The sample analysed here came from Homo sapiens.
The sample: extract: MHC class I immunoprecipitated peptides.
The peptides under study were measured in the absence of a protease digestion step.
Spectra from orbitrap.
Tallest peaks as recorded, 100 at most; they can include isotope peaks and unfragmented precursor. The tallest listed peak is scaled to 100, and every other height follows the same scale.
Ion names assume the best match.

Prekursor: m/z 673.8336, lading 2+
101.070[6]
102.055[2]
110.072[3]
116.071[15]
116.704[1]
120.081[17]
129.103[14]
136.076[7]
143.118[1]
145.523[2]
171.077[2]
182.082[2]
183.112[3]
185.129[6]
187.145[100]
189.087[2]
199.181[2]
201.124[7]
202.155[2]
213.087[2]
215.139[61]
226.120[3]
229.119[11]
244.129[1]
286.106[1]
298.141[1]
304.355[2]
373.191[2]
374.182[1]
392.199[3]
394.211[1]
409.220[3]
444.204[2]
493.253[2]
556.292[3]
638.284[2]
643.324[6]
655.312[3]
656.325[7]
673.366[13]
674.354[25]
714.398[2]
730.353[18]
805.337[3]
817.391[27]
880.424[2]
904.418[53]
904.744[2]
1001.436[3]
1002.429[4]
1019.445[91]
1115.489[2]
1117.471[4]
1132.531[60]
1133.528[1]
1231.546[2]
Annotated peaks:
187.145 a2
1019.445 y9
215.139 b2
1132.531 y10
904.418 y8
817.391 y7
730.353 y6
120.081 immonium F
229.119 int(ID)
201.124 int(ID-CO)
136.076 immonium Y
643.324 y5
1001.436 y9-H2O
556.292 y4
409.220 y3
182.082 y1
444.204 y8-NH3²⁺
1133.528 y10 isotope
Peptide candidates:
#1 TLIDSSSSFRAY - 0.99
Calculated mass: 1345.6514 Da
Mass error: +0.9 ppm
Share of listed intensity explained: 76%
Bond coverage: 9 of 11
Species: Homo sapiens
Precursor neutral mass: 1345.653 Da
Stretches of unproven order: T1-L2, R10-A11